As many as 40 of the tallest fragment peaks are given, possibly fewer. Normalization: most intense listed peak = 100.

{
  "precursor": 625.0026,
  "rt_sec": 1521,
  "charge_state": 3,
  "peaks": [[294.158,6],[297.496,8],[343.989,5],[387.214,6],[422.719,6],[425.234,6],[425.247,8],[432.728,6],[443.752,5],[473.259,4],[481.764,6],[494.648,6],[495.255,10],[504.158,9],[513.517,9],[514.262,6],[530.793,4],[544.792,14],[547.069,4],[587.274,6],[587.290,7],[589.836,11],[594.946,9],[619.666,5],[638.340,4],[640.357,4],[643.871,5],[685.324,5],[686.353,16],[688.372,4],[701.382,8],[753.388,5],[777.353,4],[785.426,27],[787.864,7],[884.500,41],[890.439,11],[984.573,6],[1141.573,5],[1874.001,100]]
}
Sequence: (pyro)-QVLEKDGHVVVVNSNPR (high)
Elemental formula: C81H133N25O26
Theoretical neutral mass: 1871.9854 Da
Share of listed intensity explained: 34%
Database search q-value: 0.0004
Protein match: Uncharacterized protein (CHLRE_14g614950v5, A0A2K3CXL0)
Protein positions: 199-215
Species: Chlamydomonas reinhardtii
Precursor neutral mass: 1871.986 Da
Residues the ladder does not order: Q1-G7, N13-R17
Fragment matches: {"294.158": "int(GHV)", "495.255": "b(9)++", "544.792": "b(10)++", "587.290": "y(5)", "643.871": "b(12)++", "686.353": "y(6)", "753.388": "b(7)", "785.426": "y(7)", "884.500": "y(8)", "890.439": "b(8)"}

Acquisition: The sample material stems from Chlamydomonas reinhardtii. Recorded for this sample: material: purified mitochondria; extract: immunoprecipitation eluate. The protein sample was treated with trypsin for digestion. Instrument for these spectra: Q Exactive.